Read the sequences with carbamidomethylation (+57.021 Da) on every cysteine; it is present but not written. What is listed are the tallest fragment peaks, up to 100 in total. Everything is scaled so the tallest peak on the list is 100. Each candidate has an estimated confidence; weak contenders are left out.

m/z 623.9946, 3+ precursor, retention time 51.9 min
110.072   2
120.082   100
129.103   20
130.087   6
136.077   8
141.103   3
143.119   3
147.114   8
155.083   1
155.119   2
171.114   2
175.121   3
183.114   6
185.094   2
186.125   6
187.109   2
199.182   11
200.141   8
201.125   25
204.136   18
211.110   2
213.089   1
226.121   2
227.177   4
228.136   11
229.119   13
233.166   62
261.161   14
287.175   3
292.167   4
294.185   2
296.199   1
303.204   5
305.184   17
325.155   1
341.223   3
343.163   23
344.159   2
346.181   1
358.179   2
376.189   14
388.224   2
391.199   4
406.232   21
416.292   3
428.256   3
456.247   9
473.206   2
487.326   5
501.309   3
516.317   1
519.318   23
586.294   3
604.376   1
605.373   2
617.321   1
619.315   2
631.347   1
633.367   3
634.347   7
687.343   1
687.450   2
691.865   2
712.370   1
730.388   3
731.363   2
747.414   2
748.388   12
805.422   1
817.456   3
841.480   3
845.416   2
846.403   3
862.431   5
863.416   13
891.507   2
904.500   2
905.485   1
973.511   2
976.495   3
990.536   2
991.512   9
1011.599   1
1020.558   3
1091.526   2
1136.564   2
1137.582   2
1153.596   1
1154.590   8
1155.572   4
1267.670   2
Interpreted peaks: 120.082 is imm(F) | 233.166 is a2 | 201.125 is internal LD-CO | 519.318 is y5 | 343.163 is internal DIN | 406.232 is y4 | 129.103 is y1-H2O | 204.136 is y2 | 305.184 is y3 | 261.161 is b2 | 376.189 is b3 | 863.416 is y8 | 229.119 is internal LD | 748.388 is y7 | 228.136 is internal IN | 991.512 is y9 | 456.247 is internal LDIN | 136.077 is imm(Y) | 200.141 is internal IN-CO | 147.114 is y1 | 634.347 is y6 | 186.125 is y2-H2O | 130.087 is y1-NH3 | 862.431 is b15²⁺ | 292.167 is internal YK | 391.199 is internal NLY | 501.309 is y5-H2O | 586.294 is b5-NH3 | 341.223 is internal INL | 287.175 is y3-H2O | 187.109 is y2-NH3 | 731.363 is y7-NH3 | 358.179 is b3-H2O | 990.536 is b8-NH3 | 1136.564 is y10-H2O | 388.224 is y4-H2O | 1267.670 is y11 | 617.321 is y6-NH3
Likeliest peptide: FLDINLYKDNN[+0.9840]ITTGK (strong, 85%); FLDINLYKDN[+0.9840]NITTGK (very weak, 10%)
Molecular formula: C84H132N20O28 | Monoisotopic mass: 1868.9520 Da | Bond coverage: 12 of 15 | Protein match: CTP synthase 2 (CTPS2, Q9NRF8) | Residues: 77-92 | Species: Homo sapiens | Residues the ladder does not order: F1-L2, I4-N5, L6-Y7

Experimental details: This sample is of Homo sapiens origin. Digestion: trypsin. The fragments were produced by HCD.